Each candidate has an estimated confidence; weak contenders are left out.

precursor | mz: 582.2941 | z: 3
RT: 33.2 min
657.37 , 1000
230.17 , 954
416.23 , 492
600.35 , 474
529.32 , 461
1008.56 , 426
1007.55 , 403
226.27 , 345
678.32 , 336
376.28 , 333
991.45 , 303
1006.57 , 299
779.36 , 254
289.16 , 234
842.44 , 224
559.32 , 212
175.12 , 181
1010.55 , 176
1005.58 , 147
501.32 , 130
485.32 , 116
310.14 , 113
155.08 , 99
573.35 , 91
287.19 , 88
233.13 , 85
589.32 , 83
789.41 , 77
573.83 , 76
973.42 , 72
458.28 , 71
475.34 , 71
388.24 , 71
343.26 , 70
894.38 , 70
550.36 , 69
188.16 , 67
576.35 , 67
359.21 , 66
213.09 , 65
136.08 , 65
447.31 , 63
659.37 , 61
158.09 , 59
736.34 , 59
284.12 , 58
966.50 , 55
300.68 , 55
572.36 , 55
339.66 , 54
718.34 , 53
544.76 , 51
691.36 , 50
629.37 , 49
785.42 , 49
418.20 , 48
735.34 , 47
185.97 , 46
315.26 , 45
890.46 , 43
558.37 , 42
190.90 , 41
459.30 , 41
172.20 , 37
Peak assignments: 136.08 -> imm(Y), 155.08 -> internal GP, 158.09 -> y1-NH3, 175.12 -> y1, 213.09 -> internal PD, 230.17 -> cleaved tag, 287.19 -> b1, 289.16 -> y3, 310.14 -> internal PPD, 339.66 -> y6²⁺, 388.24 -> a2, 416.23 -> b2, 418.20 -> y4, 501.32 -> a3, 529.32 -> b3, 544.76 -> y10²⁺, 572.36 -> a4, 600.35 -> b4, 657.37 -> b5, 678.32 -> y6, 779.36 -> y7, 894.38 -> y8, 966.50 -> b8, 973.42 -> y9-H2O, 991.45 -> y9
Candidate sequences: {"(tmt)-GEIAGPPDTPYEGGR": "confident, 99%"}
Mods: a TMT 6/10/11-plex tag on the N-terminus
Formula: C73[13C]4H118N19[15N]O26
Theoretical neutral mass: 1743.8631 Da
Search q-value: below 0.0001
Protein match: Ubiquitin-conjugating enzyme E2 K (UBE2K, P61086)
Protein's organism: Homo sapiens
Observed mass: 1743.860 Da

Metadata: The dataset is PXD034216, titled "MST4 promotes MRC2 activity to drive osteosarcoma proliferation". The sample analysed here came from Homo sapiens. Sample details: strain: SaOS-2; material: osteosarcoma cells; tmt mix: MST4 overexpression and empty vector control, three replicates each. Proteolytic enzyme: trypsin. The fragmentation method was HCD, and the measurements were made on Orbitrap Fusion.